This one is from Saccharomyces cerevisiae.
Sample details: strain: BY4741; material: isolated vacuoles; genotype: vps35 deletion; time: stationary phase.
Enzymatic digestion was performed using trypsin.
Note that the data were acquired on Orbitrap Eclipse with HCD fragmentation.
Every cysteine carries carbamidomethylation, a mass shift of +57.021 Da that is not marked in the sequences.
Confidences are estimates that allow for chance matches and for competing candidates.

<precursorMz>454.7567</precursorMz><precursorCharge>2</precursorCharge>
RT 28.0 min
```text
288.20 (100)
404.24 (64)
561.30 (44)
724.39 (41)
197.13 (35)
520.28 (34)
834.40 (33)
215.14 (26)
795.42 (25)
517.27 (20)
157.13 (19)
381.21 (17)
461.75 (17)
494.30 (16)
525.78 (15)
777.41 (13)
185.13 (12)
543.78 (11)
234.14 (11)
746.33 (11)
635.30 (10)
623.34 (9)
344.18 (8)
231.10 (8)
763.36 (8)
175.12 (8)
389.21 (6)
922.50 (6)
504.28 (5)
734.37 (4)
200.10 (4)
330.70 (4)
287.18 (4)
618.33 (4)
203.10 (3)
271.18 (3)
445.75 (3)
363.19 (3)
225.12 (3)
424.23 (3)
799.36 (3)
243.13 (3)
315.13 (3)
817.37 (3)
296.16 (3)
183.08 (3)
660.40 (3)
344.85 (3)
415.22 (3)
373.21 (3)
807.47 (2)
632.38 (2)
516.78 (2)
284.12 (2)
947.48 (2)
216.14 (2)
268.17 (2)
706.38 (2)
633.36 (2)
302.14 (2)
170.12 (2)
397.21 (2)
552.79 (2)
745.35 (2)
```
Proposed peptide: LATEIFSK (prob. 95%)
Molecular formula: C42H69N9O13
Precursor mass error: -2.9 ppm
Matched intensity: 27%
Cleavages seen: 6 of 7
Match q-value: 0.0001
Measured neutral mass: 907.499 Da
What each peak is:
| m/z | ion |
|---|---|
| 234.14 | y2 +SK |
| 381.21 | y3 +F |
| 494.30 | y4 +I |
| 623.34 | y5 +E |
| 724.39 | y6 +T |
| 795.42 | y7 +A |
| 185.13 | b2 +LA |
| 415.22 | b4 +TE |
| 706.38 | y6-18 |
| 777.41 | y7-18 |
| 389.21 | y7-18^2 |
| 268.17 | b3-18 |
| 397.21 | b4-18 |
| 157.13 | a2 |
| 445.75 | p-18^2 |
| 284.12 | internal ATE-18 |
| 302.14 | internal ATE |
| 344.18 | internal TEI |